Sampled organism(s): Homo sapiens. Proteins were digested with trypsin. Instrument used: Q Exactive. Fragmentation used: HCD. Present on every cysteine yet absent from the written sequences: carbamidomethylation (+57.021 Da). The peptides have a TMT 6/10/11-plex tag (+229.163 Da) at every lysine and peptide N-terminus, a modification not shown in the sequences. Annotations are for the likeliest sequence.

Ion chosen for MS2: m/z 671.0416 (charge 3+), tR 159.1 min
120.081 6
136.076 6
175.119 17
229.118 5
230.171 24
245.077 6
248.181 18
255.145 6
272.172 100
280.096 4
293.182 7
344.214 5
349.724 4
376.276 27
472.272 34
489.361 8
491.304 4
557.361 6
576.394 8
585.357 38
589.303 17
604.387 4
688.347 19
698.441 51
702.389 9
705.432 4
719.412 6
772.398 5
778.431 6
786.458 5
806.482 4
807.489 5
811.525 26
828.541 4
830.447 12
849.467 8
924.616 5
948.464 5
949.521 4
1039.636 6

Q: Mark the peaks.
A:
175.119 y1
272.172 y2
772.398 y7
344.214 b1
472.272 b2
585.357 b3
698.441 b4
811.525 b5
924.616 b6
1039.636 b7
255.145 y2-17
557.361 a3
229.118 ID internal
245.077 DE internal
230.171 tag ion

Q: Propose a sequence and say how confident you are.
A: NQILIIDEATANVDPR
Estimated probability: 0.99
Alternative assignments: -